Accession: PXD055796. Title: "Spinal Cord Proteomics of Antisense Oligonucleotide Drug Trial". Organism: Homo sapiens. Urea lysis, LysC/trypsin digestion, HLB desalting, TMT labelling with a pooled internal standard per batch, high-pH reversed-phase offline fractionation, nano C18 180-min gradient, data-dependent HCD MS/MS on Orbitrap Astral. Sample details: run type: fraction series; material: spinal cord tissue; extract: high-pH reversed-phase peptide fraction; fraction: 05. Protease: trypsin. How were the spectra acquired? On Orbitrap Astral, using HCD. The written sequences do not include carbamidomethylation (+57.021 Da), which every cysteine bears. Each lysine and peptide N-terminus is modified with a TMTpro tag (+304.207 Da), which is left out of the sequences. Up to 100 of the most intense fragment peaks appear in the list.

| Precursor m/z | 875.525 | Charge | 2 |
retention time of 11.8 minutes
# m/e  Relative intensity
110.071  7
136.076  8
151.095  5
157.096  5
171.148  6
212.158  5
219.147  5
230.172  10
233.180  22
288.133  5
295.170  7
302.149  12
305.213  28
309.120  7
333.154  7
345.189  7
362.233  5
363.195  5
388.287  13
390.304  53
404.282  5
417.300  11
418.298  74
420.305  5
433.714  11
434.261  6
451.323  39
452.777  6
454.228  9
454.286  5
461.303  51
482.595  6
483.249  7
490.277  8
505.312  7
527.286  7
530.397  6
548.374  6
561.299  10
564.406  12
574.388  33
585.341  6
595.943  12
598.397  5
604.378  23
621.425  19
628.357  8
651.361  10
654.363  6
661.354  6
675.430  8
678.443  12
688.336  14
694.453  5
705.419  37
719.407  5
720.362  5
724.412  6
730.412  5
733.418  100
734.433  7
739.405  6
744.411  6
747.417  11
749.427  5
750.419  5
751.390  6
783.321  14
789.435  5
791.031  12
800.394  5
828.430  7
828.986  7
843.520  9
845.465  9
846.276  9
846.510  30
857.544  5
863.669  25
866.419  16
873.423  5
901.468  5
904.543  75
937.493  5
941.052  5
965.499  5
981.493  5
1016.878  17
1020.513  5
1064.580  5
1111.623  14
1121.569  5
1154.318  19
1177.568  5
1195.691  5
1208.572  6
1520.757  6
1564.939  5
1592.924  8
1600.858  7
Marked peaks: y1 451.32, y2 564.41, y3 621.43, y4 678.44, y6 904.54, y6²⁺ 452.78, b1 418.30, b2 604.38, b3 733.42, b4 846.51, b7-H2O 1111.62, a1 390.30, a3 705.42, PEGGL internal 454.23, whole tag 305.21
Putative peptide: IWEIPEGGLK (high, 99%)
Formula: C70[13C]14H134N14[15N]4O21; Intensity explained: 43%; Backbone bonds with an ion: 8 of 9; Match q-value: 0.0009